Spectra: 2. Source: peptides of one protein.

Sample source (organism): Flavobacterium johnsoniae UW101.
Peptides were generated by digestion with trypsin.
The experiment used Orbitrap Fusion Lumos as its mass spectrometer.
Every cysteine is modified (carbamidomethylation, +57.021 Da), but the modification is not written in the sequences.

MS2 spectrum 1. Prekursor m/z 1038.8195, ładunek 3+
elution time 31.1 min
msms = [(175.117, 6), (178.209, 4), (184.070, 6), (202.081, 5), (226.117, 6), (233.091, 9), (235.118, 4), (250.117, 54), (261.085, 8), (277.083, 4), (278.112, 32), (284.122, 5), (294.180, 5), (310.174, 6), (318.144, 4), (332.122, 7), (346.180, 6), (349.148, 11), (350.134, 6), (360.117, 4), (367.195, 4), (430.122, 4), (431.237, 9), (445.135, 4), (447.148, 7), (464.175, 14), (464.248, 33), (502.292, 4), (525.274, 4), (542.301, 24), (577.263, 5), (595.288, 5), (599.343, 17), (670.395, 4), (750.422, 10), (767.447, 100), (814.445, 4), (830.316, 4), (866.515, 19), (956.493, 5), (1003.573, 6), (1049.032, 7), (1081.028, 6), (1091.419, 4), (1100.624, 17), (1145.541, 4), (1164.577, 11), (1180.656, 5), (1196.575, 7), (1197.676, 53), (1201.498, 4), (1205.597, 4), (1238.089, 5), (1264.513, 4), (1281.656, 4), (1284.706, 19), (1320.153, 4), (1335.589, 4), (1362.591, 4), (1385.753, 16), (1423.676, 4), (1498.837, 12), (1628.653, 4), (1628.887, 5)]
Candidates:
#1 NYADIM(ox)TEGEM(ox)EAELTSPPHVPKPVGNR (secure, 99%)
Peak annotations:
| m/z | ion |
|---|---|
| 175.12 | y1 |
| 235.12 | internal PH |
| 250.12 | a2 |
| 261.09 | b2-17 |
| 277.08 | internal EM(ox) |
| 278.11 | b2 |
| 332.12 | b3-17 |
| 346.18 | y3 |
| 349.15 | b3 |
| 350.13 | internal YAD |
| 431.24 | internal PPHV |
| 447.15 | b4-17 |
| 464.18 | b4 |
| 502.29 | y9^2+ |
| 525.27 | y5-17 |
| 542.30 | y5 |
| 577.26 | b5 |
| 599.34 | y11^2+ |
| 670.40 | y6 |
| 750.42 | y7-17 |
| 767.45 | y7 |
| 814.45 | y15^2+ |
| 866.52 | y8 |
| 1003.57 | y9 |
| 1049.03 | y20-64^2+ |
| 1081.03 | y20^2+ |
| 1100.62 | y10 |
| 1180.66 | y11-17 |
| 1197.68 | y11 |
| 1284.71 | y12 |
| 1335.59 | b24^2+ |
| 1385.75 | y13 |
| 1498.84 | y14 |
Probable second peptide in the scan: YNDNWHFNHM(ox)WNPQSTSAGSIM(ox)PGYK (3+), giving y2 310.17, y3 367.20, y4 464.25, b6 830.32, b8 1091.42

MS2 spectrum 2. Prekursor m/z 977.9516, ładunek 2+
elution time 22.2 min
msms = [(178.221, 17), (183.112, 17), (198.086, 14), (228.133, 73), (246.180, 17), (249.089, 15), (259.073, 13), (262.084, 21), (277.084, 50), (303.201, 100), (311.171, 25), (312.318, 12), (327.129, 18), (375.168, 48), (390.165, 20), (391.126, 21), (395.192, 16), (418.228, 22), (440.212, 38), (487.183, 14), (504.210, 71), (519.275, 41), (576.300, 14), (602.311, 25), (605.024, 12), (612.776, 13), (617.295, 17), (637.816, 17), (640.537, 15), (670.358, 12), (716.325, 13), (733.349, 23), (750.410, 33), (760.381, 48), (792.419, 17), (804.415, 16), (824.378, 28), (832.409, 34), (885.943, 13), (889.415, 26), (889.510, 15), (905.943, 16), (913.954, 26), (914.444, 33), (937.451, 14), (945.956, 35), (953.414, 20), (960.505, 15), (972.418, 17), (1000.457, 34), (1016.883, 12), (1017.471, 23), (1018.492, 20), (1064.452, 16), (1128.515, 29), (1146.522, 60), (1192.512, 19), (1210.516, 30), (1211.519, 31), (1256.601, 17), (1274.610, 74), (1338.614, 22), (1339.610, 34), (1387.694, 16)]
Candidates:
#1 LNM(ox)EIKEQEGTM(ox)TDGVK (secure, 99%)
Peak annotations:
| m/z | ion |
|---|---|
| 228.13 | b2 |
| 246.18 | y2 |
| 303.20 | y3 |
| 311.17 | b3-64 |
| 375.17 | b3 |
| 390.17 | internal M(ox)EI |
| 391.13 | internal NM(ox)E |
| 418.23 | y4 |
| 440.21 | b4-64 |
| 487.18 | b4-17 |
| 504.21 | b4 |
| 519.28 | y5 |
| 602.31 | y6-64 |
| 617.30 | b5 |
| 760.38 | y8-64 |
| 824.38 | y8 |
| 945.96 | prec-64^2+ |
| 953.41 | y9 |
| 1064.45 | y10-17 |
| 1146.52 | y11-64 |
| 1192.51 | y11-18 |
| 1210.52 | y11 |
| 1211.52 | y11 iso1 |
| 1274.61 | y12-64 |
| 1338.61 | y12 |
| 1339.61 | y12 iso1 |
| 1387.69 | y13-64 |

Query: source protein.
Copper-containing nitrite reductase (Fjoh_2418, A5FH74).

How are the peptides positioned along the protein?
NYADIMTEGEMEAELTSPPHVPKPVGNR (32-59), LNMEIKEQEGTMTDGVK (66-82).

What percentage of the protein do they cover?
45 of 479 residues; coverage 9%.